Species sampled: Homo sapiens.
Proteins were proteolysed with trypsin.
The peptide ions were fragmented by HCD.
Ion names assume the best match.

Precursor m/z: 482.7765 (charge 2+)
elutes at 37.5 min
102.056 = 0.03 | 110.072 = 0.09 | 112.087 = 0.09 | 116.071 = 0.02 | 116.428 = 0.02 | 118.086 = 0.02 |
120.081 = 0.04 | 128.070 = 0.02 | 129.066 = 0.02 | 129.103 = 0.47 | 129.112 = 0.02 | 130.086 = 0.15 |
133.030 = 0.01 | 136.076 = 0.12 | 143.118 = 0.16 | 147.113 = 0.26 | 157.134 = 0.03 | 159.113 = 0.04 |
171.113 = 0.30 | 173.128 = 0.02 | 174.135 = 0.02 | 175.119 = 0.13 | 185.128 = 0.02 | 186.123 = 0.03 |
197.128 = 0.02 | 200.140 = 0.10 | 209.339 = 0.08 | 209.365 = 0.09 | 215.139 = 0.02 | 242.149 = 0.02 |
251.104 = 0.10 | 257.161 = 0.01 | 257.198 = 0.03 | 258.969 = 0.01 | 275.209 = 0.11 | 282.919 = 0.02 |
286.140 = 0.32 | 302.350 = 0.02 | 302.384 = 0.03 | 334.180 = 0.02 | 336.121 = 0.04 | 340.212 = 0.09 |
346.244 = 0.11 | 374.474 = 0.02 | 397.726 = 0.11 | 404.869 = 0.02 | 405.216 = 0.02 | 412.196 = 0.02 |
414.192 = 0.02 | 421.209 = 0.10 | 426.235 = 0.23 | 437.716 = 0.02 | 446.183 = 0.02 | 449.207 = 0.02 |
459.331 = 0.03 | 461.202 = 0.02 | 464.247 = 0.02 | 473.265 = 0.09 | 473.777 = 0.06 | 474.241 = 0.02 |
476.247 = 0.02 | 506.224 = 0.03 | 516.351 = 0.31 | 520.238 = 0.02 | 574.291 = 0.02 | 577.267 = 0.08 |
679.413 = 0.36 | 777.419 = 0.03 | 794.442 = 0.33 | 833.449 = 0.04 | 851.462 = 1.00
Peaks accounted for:
129.103: y1-H2O
130.086: y1-NH3
136.076: imm(Y)
143.118: a2
147.113: y1
157.134: internal LA-CO
171.113: b2
185.128: internal LA
200.140: internal AK
242.149: internal GLA
257.198: y2-H2O
275.209: y2
286.140: b3
336.121: internal GDY
340.212: y6 2+
346.244: y3
397.726: y7 2+
405.216: internal YGLA
421.209: a4
426.235: y8 2+
449.207: b4
459.331: y4
473.777: p-H2O 2+
506.224: b5
516.351: y5
679.413: y6
777.419: y7-NH3
794.442: y7
833.449: y8-H2O
851.462: y8
Matches:
  LGDYGLAKK, probability 99%
Calculated mass: 963.5389 Da; Precursor mass error: -0.5 ppm; Cleavages seen: 8 of 8; Observed mass: 963.538 Da; Order not fixed by the main ion series: none